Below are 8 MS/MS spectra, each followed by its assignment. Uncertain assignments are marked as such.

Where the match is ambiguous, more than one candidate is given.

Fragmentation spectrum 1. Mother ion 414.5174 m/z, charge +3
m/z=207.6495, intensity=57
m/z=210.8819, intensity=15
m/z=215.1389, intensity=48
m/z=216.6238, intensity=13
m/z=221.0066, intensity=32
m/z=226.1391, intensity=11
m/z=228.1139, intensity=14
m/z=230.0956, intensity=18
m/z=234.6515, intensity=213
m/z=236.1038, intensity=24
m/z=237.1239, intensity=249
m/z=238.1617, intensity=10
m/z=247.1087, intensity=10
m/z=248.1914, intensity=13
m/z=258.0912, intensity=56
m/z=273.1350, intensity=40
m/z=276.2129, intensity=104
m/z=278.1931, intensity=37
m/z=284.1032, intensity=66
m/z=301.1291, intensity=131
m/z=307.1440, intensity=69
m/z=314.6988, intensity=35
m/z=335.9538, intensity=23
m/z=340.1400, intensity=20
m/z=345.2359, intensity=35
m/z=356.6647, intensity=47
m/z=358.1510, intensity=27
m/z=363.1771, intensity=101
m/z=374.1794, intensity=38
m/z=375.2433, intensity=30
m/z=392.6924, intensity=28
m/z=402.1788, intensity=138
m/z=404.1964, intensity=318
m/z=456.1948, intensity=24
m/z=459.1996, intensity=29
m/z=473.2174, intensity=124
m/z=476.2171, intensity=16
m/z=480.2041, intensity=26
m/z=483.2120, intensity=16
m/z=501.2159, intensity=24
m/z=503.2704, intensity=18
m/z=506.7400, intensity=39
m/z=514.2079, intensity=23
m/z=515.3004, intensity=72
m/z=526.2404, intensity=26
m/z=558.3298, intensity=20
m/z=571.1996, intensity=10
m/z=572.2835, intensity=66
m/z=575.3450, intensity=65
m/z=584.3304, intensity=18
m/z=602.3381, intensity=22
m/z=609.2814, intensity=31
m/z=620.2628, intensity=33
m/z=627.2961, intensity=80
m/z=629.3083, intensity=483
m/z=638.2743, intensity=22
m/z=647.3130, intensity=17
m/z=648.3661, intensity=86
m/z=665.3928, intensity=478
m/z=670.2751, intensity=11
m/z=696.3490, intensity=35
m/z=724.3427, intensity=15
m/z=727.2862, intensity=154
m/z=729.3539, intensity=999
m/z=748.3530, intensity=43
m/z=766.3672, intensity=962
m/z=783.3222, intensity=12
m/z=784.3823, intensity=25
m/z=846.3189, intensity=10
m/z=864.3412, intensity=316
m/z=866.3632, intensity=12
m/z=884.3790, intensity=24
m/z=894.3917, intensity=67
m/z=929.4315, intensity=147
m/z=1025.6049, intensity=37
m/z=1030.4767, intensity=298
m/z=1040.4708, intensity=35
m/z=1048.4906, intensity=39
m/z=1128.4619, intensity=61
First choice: LTYHGVS(ph)PC(cam)K
Confidence: 0.99
Precursor neutral mass: 1240.530 Da
Matched peaks:
* 307.1440 = y2
* 404.1964 = y3
* 571.1996 = y4
* 727.2862 = y6
* 864.3412 = y7
* 514.2079 = y8^2+
* 1128.4619 = y9
* 215.1389 = b2
* 572.2835 = b5
* 473.2174 = y4-98
* 629.3083 = y6-98
* 766.3672 = y7-98
* 929.4315 = y8-98
* 1030.4767 = y9-98
* 459.1996 = b8-18^2+
* 230.0956 = internal PC(cam)-28
* 258.0912 = internal PC(cam)
* 273.1350 = internal YH-28
* 301.1291 = internal YH
* 358.1510 = internal YHG
* 402.1788 = internal TYH

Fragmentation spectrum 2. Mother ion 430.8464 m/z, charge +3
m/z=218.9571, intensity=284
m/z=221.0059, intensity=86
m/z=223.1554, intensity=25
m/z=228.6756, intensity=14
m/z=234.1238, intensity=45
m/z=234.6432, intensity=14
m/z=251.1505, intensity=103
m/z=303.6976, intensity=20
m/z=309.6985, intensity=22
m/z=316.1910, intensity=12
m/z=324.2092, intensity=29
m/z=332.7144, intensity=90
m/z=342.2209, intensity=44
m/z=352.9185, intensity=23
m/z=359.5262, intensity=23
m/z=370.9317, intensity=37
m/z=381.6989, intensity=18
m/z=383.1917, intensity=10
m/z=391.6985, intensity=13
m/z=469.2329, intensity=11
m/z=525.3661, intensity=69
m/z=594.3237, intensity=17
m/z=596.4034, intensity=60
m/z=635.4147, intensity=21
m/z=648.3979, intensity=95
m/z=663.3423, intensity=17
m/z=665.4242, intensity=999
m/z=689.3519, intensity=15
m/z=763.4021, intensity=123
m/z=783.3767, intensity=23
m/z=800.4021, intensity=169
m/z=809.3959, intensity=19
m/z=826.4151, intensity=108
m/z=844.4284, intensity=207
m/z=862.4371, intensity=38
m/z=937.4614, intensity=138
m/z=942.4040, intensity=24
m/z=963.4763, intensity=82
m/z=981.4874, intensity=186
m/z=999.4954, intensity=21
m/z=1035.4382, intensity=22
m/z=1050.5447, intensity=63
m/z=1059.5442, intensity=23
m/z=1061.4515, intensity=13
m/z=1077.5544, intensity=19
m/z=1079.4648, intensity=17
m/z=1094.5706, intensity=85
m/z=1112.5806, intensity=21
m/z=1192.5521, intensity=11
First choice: IHHS(ph)TS(ph)HRR
Confidence: 0.45
Alternatives: IHHS(ph)T(ph)SHRR 0.30; IHHST(ph)S(ph)HRR 0.15
Precursor neutral mass: 1289.517 Da
Matched peaks under the best match:
* 234.6432 = y3^2+
* 251.1505 = b2
* 942.4040 = y7-98
* 1079.4648 = y8-98
* 223.1554 = a2

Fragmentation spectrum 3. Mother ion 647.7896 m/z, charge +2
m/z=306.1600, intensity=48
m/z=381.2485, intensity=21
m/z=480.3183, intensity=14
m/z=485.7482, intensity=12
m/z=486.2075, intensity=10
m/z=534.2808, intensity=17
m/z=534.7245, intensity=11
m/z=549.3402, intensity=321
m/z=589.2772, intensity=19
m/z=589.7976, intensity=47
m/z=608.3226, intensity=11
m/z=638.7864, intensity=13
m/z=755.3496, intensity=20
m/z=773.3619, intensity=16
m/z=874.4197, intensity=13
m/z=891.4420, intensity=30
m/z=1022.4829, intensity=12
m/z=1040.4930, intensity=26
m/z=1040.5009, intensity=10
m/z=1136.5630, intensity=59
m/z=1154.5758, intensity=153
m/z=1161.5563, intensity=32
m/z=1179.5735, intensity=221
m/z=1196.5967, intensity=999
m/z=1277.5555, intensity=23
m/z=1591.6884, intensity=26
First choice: ERRPS(ph)PGEMR
Confidence: 0.90
Precursor neutral mass: 1293.565 Da
Matched peaks:
* 306.1600 = y2
* 589.2772 = y5
* 755.3496 = y7-98
* 534.2808 = y9-98^2+
* 608.3226 = b5-98
* 891.4420 = b8-98
* 486.2075 = b8-18^2+
* 1022.4829 = b9-98
* 638.7864 = parent-18^2+

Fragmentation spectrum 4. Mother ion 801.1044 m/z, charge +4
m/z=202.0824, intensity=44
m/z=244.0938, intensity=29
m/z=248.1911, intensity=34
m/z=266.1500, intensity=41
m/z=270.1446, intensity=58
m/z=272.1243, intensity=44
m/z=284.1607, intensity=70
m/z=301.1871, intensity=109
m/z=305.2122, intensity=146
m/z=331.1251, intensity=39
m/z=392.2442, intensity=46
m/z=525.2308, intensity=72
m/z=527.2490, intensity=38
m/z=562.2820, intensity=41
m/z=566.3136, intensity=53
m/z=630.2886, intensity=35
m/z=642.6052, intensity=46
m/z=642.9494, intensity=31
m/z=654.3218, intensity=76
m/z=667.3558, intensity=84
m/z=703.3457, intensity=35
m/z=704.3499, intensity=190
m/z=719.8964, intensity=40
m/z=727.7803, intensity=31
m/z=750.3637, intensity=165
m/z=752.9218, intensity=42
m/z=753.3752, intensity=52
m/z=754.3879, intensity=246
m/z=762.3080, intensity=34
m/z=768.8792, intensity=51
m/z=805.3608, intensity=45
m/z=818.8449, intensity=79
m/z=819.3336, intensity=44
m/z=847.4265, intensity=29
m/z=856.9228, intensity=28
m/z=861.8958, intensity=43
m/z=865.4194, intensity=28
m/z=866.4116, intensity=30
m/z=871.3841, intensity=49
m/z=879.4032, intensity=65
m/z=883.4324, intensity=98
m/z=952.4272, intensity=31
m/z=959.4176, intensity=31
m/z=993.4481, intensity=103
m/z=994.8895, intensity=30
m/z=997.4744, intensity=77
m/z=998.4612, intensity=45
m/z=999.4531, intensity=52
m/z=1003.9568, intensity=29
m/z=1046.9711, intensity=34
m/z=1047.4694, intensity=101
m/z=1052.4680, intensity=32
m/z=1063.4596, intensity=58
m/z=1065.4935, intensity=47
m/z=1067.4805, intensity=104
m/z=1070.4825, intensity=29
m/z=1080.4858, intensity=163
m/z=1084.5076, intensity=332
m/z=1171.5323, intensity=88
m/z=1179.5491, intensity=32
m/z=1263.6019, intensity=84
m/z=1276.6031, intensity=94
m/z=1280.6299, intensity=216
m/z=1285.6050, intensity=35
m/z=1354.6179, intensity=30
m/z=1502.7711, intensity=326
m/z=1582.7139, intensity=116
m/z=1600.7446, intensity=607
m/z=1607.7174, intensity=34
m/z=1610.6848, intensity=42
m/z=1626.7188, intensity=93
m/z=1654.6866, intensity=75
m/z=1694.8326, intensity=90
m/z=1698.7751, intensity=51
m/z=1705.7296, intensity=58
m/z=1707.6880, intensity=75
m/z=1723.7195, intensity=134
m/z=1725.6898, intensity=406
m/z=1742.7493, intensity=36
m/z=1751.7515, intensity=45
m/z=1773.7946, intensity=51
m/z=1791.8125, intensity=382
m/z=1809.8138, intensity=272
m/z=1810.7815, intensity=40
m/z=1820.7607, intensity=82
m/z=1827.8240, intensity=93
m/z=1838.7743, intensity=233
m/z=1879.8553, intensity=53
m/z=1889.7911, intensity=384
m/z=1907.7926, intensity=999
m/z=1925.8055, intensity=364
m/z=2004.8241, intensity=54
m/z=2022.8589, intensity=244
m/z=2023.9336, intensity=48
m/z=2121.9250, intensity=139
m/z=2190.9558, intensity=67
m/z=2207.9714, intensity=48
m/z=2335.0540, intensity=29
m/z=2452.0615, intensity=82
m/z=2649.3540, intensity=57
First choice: SPSPSS(ph)PAAVNHHSSSDISPVSNESTSSSPGK
Confidence: 0.45
Alternatives: SPSPS(ph)SPAAVNHHSSSDISPVSNESTSSSPGK 0.15; S(ph)PSPSSPAAVNHHSSSDISPVSNESTSSSPGK 0.10; SPSPSSPAAVNHHS(ph)SSDISPVSNESTSSSPGK 0.05
Precursor neutral mass: 3200.388 Da
Matched peaks under the best match:
* 301.1871 = y3
* 562.2820 = y6
* 750.3637 = y8
* 879.4032 = y9
* 993.4481 = y10
* 1080.4858 = y11
* 1179.5491 = y12
* 1276.6031 = y13
* 272.1243 = b3
* 1725.6898 = b17
* 1838.7743 = b18
* 1925.8055 = b19
* 642.6052 = b19^3+
* 2022.8589 = b20
* 2121.9250 = b21
* 2452.0615 = b24
* 284.1607 = y3-17
* 1063.4596 = y11-17
* 630.2886 = y13-17^2+
* 525.2308 = b6-98
* 1707.6880 = b17-18
* 1820.7607 = b18-18
* 1827.8240 = b19-98
* 1907.7926 = b19-18
* 2023.9336 = b21-98
* 1052.4680 = b21-18^2+
* 2190.9558 = b22-18
* 1810.7815 = a18
* 331.1251 = internal SNE
* 527.2490 = internal PVSNE

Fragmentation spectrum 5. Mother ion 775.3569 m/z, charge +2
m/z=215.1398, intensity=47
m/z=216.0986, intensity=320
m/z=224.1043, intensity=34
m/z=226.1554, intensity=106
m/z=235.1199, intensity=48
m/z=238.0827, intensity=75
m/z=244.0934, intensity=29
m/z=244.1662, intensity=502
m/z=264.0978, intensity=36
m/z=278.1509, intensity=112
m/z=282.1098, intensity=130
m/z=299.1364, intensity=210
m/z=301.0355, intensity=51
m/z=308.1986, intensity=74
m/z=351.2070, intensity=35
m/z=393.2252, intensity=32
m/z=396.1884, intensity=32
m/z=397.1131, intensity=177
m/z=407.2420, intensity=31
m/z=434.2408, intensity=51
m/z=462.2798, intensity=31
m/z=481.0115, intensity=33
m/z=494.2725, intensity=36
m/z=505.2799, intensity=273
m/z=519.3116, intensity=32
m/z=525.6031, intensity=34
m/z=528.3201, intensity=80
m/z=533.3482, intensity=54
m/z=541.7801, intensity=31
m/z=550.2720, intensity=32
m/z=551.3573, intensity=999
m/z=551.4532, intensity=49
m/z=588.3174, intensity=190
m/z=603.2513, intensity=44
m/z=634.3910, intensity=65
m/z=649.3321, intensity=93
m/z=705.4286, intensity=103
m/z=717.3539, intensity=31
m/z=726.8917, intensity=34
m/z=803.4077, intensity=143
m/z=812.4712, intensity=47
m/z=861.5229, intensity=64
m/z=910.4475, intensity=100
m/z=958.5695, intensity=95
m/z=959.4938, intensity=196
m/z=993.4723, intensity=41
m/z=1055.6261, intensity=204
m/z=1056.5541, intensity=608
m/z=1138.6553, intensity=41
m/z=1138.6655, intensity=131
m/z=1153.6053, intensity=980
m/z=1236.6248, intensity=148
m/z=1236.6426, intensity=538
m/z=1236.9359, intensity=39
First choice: SQT(ph)PPGVAT(ph)PPIPK
Confidence: 0.98
Precursor neutral mass: 1548.699 Da
Matched peaks:
* 244.1662 = y2
* 551.3573 = y5
* 803.4077 = y7
* 959.4938 = y9
* 1056.5541 = y10
* 1153.6053 = y11
* 216.0986 = b2
* 397.1131 = b3
* 226.1554 = y2-18
* 634.3910 = y6-98
* 705.4286 = y7-98
* 861.5229 = y9-98
* 958.5695 = y10-98
* 1055.6261 = y11-98
* 528.3201 = y11-98^2+
* 1236.6426 = y12-98
* 299.1364 = b3-98
* 396.1884 = b4-98
* 649.3321 = b7-98
* 308.1986 = internal PPI
* 603.2513 = internal PPGVAT(ph)

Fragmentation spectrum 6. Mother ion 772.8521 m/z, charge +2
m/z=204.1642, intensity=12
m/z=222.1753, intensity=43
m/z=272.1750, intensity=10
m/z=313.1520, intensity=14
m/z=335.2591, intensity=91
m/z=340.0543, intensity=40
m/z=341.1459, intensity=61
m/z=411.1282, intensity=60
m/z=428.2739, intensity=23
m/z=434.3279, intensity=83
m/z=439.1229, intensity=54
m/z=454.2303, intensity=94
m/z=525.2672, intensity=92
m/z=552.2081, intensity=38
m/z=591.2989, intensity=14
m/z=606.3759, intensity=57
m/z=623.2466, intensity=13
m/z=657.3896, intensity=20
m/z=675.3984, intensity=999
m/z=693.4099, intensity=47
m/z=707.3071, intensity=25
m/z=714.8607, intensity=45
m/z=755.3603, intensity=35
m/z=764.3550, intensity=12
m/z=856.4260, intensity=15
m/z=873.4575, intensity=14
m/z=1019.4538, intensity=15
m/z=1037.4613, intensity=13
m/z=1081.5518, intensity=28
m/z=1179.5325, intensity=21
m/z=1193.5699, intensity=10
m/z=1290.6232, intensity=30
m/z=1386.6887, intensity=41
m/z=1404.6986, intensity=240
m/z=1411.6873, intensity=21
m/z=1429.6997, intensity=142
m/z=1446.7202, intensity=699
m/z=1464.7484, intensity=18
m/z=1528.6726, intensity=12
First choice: HLDRS(ph)PESDRPR
Confidence: 0.85
Precursor neutral mass: 1543.690 Da
Matched peaks:
* 272.1750 = y2
* 428.2739 = y3
* 856.4260 = y7
* 1179.5325 = y9
* 1081.5518 = y9-98
* 591.2989 = b5-98
* 1019.4538 = b9-98

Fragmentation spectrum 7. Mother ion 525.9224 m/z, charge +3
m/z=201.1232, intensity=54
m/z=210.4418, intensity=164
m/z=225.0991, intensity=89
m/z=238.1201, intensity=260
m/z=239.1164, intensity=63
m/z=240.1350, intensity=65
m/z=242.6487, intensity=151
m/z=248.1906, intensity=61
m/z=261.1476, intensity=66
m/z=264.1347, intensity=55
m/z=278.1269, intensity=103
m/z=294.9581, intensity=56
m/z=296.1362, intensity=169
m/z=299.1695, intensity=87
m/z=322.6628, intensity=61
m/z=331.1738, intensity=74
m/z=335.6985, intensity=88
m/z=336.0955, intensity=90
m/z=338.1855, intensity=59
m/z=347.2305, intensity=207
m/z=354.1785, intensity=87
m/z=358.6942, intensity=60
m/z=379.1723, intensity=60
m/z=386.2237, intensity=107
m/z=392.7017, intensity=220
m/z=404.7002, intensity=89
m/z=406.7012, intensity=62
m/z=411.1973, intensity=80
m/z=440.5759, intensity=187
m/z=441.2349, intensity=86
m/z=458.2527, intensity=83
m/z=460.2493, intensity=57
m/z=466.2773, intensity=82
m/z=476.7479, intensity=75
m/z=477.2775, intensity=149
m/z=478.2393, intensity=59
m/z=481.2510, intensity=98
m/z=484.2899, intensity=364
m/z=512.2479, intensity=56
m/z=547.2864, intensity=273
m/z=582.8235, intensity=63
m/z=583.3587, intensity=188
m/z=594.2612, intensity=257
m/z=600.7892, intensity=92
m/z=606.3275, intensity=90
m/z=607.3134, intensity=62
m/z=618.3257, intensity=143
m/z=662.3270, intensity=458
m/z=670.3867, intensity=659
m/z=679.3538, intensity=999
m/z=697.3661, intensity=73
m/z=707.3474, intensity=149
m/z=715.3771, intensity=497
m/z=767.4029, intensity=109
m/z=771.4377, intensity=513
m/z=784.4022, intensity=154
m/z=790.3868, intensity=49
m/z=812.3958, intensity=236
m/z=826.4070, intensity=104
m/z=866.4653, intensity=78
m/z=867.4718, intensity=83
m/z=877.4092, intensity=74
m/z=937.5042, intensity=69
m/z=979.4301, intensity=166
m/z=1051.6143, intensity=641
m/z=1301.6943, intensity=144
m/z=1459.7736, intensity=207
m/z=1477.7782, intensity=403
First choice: SAHTQS(ph)LTSVHSIK
Confidence: 0.95
Precursor neutral mass: 1574.745 Da
Matched peaks:
* 347.2305 = y3
* 484.2899 = y4
* 242.6487 = y4^2+
* 583.3587 = y5
* 670.3867 = y6
* 335.6985 = y6^2+
* 771.4377 = y7
* 386.2237 = y7^2+
* 296.1362 = b3
* 466.2773 = y4-18
* 477.2775 = y9-98^2+
* 278.1269 = b3-18
* 379.1723 = b4-18
* 594.2612 = b6-98
* 707.3474 = b7-98
* 354.1785 = b7-98^2+
* 404.7002 = b8-98^2+
* 338.1855 = internal HSI
* 411.1973 = internal SVHS

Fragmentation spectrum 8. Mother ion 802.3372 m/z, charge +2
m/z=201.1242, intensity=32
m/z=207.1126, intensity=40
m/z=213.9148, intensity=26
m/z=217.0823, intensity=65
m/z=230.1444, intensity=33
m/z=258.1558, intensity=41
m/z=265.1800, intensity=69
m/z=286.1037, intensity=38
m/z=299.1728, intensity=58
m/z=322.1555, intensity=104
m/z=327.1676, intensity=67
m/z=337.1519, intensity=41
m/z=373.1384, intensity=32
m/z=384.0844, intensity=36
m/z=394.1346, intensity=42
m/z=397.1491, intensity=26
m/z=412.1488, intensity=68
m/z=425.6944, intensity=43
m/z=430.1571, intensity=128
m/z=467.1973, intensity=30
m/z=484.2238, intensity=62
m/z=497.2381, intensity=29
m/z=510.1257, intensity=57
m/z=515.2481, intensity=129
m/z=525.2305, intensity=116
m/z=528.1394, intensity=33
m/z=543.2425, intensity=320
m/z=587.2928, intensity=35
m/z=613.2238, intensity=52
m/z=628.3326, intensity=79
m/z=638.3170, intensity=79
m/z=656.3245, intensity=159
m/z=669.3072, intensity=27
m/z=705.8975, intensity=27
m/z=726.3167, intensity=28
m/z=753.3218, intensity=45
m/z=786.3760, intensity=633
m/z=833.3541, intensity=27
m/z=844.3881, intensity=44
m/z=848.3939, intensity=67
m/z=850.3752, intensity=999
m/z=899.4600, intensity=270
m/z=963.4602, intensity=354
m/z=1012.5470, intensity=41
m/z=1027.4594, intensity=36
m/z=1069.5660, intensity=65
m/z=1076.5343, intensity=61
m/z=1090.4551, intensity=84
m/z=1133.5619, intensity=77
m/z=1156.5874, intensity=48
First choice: SES(ph)SGILPNTTDM(ox)R
Confidence: 0.90
Alternatives: S(ph)ESSGILPNTTDM(ox)R 0.05
Precursor neutral mass: 1602.660 Da
Matched peaks under the best match:
* 322.1555 = y2
* 753.3218 = y6
* 850.3752 = y7
* 425.6944 = y7^2+
* 963.4602 = y8
* 1076.5343 = y9
* 1133.5619 = y10
* 217.0823 = b2
* 384.0844 = b3
* 528.1394 = b5
* 258.1558 = y2-64
* 786.3760 = y7-64
* 899.4600 = y8-64
* 1012.5470 = y9-64
* 1069.5660 = y10-64
* 286.1037 = b3-98
* 373.1384 = b4-98
* 430.1571 = b5-98
* 510.1257 = b5-18
* 543.2425 = b6-98
* 656.3245 = b7-98
* 833.3541 = b8-18

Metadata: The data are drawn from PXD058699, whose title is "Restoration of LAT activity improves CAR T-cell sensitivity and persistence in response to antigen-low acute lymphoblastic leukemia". Taxonomy: Homo sapiens. The peptides come from proteins digested with trypsin. Acquisition was done on Q Exactive HF-X. Fragment m/z values are singly charged equivalents where a charge could be assigned, and as recorded otherwise.